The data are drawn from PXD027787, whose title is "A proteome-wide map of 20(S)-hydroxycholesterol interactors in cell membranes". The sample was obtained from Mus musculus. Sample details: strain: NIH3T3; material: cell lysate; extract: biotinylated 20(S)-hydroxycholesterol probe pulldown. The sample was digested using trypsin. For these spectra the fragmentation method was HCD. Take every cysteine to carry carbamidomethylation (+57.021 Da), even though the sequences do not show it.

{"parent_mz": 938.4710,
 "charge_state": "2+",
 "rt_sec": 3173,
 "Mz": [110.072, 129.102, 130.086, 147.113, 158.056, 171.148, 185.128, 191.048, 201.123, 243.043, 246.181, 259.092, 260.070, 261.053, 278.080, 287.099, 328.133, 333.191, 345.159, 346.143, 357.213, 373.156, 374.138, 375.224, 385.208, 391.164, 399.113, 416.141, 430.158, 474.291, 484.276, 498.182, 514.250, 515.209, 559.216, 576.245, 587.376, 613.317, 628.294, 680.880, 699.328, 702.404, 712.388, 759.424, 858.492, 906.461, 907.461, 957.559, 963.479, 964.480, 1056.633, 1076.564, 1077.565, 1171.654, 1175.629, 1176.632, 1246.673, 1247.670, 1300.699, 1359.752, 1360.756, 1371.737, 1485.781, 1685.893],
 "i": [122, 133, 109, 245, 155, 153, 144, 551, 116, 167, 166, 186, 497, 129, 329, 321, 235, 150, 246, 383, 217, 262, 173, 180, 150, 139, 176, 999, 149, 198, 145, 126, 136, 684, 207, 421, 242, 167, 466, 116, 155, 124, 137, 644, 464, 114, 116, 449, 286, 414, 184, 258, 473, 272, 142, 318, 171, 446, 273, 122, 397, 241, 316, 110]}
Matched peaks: 147.113 = y1 +K; 246.181 = y2 +V; 375.224 = y3 +E; 474.291 = y4 +V; 587.376 = y5 +L; 702.404 = y6 +D; 759.424 = y7 +G; 858.492 = y8 +V; 957.559 = y9 +V; 1056.633 = y10 +V; 1171.654 = y11 +D; 1300.699 = y12 +E; 1371.737 = y13 +A; 1485.781 = y14 +N; 1685.893 = y16 +SI; 191.048 = b1 +[Carbamyl]-M[Oxidation]; 278.080 = b2 +S; 391.164 = b3 +I; 576.245 = b5 +NA; 129.102 = y1-H2O; 130.086 = y1-NH3; 357.213 = y3-H2O; 260.070 = b2-H2O; 373.156 = b3-H2O; 559.216 = b5-NH3; 201.123 = internal SI; 385.208 = internal VGDL; 430.158 = internal NAED
Match: [Carbamyl]-M[Oxidation]SINAEDVVVGDLVEVK 0.90
Modified residues: carbamylation on the N-terminus and oxidation on M1
Elemental formula: C79H134N20O30S
Calculated mass: 1874.9295 Da
Mass error: -1.1 ppm
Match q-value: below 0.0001
From protein: Sodium/potassium-transporting ATPase subunit alpha-1 (Atp1a1, Q8VDN2)
Position in protein: 178-194
Stretches of unproven order: none